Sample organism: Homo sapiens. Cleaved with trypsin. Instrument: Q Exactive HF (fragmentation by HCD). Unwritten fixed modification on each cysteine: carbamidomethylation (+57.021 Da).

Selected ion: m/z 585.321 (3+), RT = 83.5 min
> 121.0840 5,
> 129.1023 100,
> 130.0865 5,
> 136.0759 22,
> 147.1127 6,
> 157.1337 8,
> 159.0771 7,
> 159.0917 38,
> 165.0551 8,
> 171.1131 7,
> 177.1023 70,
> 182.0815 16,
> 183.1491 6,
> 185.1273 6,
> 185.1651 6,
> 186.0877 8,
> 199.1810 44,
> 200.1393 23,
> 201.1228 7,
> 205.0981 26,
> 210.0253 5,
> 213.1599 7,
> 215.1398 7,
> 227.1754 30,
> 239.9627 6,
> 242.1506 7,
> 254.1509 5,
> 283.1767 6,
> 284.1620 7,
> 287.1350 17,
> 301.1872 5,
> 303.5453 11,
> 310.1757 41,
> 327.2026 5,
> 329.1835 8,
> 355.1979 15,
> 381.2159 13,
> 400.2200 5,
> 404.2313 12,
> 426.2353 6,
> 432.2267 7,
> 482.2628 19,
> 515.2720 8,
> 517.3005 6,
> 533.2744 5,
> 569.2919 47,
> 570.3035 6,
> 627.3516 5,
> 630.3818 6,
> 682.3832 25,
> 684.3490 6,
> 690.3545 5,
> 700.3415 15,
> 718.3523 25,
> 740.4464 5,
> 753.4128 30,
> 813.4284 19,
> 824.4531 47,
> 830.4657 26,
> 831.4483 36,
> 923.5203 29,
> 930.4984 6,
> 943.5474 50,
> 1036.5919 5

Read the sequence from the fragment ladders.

The precursor sits at m/z 585.321 with charge 3+, so the neutral mass is 1752.941 Da.

Start at 19.018 (water plus a proton) and follow the y series from the C-terminus:
y1 182.0815: +163.0637 = Y
y2 310.1757: +128.0942 = K
y3 381.2159: +71.0402 = A
y4 482.2628: +101.0469 = T
y5 569.2919: +87.0291 = S
y6 682.3832: +113.0913 = L/I
y7 753.4128: +71.0296 = A
y8 824.4531: +71.0403 = A
y9 923.5203: +99.0672 = V
y10 1036.5919: +113.0716 = L/I
Gap between the last y ion and the whole peptide (MH+): 717.36 = a gap of unknown composition

b series, read from the N-terminus, starting from a proton (1.007):
b2 205.0981: +204.0908 = a gap (could be F + G, in either order)
b? 432.2267: +227.1286 = a gap (could be A + R, or L/I + N, or Q + V, in either order)
b? 533.2744: +101.0477 = T
b? 718.3523: +185.0779 = a gap (could be A + N, or G + Q, in either order)
b? 831.4483: +113.0960 = L/I
b? 930.4984: +99.0501 = V

Result: <gap 204.0908><gap 227.1286>T<gap 185.0779>LVAALSTAKY, incomplete where a mass is shown. L is written for L/I.

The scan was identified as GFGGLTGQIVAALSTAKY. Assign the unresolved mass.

204.0908 = GF (calculated 204.090)
227.1286 = GGL (calculated 227.127)
185.0779 = GQ (calculated 185.080)
Peptide mass: 1752.941 Da (calculated).

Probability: 0.99
Annotated peaks: y1 at 182.0815, y2 at 310.1757, y3 at 381.2159, y4 at 482.2628, y5 at 569.2919, y6 at 682.3832, y7 at 753.4128, y8 at 824.4531, y9 at 923.5203, y10 at 1036.5919, b2 at 205.0981, b5 at 432.2267, b6 at 533.2744, b8 at 718.3523, b9 at 831.4483, b10 at 930.4984, b8-H2O at 700.3415, b9-H2O at 813.4284, a2 at 177.1023, a5 at 404.2313, a8 at 690.3545, int(AL-CO) at 157.1337, int(TG) at 159.0771, int(GL) at 171.1131, int(AL) at 185.1273, int(IV-CO) at 185.1651, int(GQ) at 186.0877, int(AK) at 200.1393, int(LS) at 201.1228, int(IV) at 213.1599, int(LT) at 215.1398, int(QI) at 242.1506, int(TAK-H2O) at 283.1767, int(TGQ) at 287.1350, int(TAK) at 301.1872, int(GGLT) at 329.1835, int(LTGQ) at 400.2200, immonium Y at 136.0759